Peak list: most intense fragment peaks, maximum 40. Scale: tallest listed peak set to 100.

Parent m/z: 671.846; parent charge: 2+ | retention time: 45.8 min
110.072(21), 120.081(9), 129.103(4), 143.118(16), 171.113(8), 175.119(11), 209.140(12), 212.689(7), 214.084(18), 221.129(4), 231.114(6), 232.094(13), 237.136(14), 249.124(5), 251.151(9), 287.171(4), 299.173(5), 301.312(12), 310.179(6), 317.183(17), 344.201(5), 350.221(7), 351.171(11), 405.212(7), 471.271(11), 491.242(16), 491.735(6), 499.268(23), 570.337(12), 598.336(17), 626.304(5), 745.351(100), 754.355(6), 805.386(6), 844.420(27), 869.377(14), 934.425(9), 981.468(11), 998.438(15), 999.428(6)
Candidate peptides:
  FTLHVPQDTER (0.99)
Calculated mass: 1341.6677 Da | Cleavages seen: 6 of 10 | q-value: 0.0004 | Species: Homo sapiens
Annotated peaks:
110.072(21) [Imm-H], 120.081(9) [Imm-F], 129.103(4) [none], 143.118(16) [none], 171.113(8) [none], 175.119(11) [y1], 209.140(12) [HV-CO internal], 212.689(7) [none], 214.084(18) [none], 221.129(4) [a2], 231.114(6) [b2-H2O], 232.094(13) [none], 237.136(14) [HV internal], 249.124(5) [b2], 251.151(9) [LH internal], 287.171(4) [none], 299.173(5) [none], 301.312(12) [none], 310.179(6) [none], 317.183(17) [none], 344.201(5) [b3-H2O], 350.221(7) [LHV internal], 351.171(11) [none], 405.212(7) [y3], 471.271(11) [a4], 491.242(16) [y8++], 491.735(6) [none], 499.268(23) [b4], 570.337(12) [none], 598.336(17) [b5], 626.304(5) [none], 745.351(100) [y6], 754.355(6) [none], 805.386(6) [none], 844.420(27) [y7], 869.377(14) [none], 934.425(9) [none], 981.468(11) [y8], 998.438(15) [none], 999.428(6) [none]

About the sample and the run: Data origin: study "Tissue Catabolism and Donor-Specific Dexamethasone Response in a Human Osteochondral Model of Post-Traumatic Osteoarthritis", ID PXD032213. Taxonomy: Homo sapiens. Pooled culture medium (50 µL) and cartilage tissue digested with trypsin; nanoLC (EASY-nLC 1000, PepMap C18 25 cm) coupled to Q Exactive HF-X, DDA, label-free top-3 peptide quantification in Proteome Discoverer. Conditions of this sample: material: articular cartilage; clinical group: normal (Collins grade 0-1); treatment: no treatment; time: 21 days culture; medium: low-glucose phenol red-free DMEM. Proteins were digested with trypsin. MS instrument: Q Exactive HF-X | fragmentation: HCD.